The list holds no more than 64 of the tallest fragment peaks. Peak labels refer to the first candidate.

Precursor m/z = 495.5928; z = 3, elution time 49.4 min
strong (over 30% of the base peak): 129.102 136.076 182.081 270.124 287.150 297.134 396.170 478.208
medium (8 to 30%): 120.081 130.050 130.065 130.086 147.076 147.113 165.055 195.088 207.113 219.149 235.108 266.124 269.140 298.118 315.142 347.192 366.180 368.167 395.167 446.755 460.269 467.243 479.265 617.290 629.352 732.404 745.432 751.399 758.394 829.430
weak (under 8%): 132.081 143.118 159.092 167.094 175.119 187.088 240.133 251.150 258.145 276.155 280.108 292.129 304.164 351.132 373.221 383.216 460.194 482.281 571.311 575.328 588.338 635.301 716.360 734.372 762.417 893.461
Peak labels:
* 147.113 = y1 +K
* 276.155 = y2 +E
* 347.192 = y3 +A
* 588.338 = y5 +QI
* 751.399 = y6 +Y
* 258.145 = b2 +KE
* 635.301 = b5 +EFT
* 734.372 = b6 +V
* 129.102 = y1-H2O
* 130.086 = y1-NH3
* 571.311 = y5-NH3
* 240.133 = b2-H2O
* 617.290 = b5-H2O
* 716.360 = b6-H2O
* 120.081 = imm. F
* 136.076 = imm. Y
Call: KEEFTVYQIAEK
Conf.: 99%
Modified residues: none
Monoisotopic mass: 1483.7559 Da
Mass error: +0.5 ppm
Share of listed intensity explained: 28%
Organism: Fervidobacterium pennivorans
Measured neutral mass: 1483.757 Da

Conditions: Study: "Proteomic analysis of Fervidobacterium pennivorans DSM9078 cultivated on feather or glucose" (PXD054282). The biological material was derived from Fervidobacterium pennivorans DSM 9078. Experimental condition: strain: DSM 9078; genome: CP003260. Proteolytic enzyme: trypsin. The instrument was Orbitrap Exploris 480.